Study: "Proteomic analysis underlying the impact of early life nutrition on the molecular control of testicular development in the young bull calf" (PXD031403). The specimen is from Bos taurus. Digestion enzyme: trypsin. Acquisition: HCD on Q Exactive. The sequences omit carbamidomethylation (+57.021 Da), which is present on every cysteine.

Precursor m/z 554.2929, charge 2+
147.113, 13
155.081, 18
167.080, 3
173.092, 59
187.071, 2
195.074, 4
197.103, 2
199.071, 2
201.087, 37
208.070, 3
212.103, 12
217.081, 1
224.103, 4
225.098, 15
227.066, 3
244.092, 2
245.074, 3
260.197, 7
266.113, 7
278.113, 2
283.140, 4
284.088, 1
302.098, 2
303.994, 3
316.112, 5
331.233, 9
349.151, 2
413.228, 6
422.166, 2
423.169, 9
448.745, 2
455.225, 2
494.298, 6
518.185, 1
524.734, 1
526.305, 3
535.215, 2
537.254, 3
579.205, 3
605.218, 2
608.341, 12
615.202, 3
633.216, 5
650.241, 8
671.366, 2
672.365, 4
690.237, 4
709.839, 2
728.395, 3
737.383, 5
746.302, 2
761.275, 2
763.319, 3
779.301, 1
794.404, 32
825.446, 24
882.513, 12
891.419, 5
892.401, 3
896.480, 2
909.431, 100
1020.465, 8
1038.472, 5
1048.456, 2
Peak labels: 825.446 [y8] | 147.113 [y1] | 212.103 [b2] | 260.197 [y2] | 266.113 [b3-NH3] | 413.228 [y8^2] | 195.074 [b2-NH3] | 283.140 [b3] | 728.395 [y7] | 671.366 [y6] | 896.480 [y9] | 448.745 [y9^2]
Peptide matches:
#1 NPAPGPEGQLK - 0.99
Mods: none | Matched intensity: 17% | Bonds covered: 6 of 10 | Protein's organism: Bos taurus | Specificity: one end was not made by the enzyme | Order taken from the database: N1-P2, P6-Q9